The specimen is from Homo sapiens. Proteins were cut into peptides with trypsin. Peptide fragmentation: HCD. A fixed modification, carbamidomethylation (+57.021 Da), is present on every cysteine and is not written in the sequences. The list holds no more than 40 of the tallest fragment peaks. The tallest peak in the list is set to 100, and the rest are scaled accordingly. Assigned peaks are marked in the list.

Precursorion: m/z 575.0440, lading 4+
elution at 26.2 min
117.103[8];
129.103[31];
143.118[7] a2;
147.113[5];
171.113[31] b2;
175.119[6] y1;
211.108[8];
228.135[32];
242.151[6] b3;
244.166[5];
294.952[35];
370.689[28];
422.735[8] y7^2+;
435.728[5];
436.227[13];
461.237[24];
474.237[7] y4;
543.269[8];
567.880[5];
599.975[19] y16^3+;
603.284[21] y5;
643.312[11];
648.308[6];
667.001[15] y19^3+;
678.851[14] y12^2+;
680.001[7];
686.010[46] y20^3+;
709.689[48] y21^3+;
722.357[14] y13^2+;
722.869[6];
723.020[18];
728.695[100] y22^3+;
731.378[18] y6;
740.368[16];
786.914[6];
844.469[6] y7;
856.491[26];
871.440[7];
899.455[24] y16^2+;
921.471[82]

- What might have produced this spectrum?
  LGAGGGSPEKSPSAQELKEQGNR
Confidence in the match: confident, 99%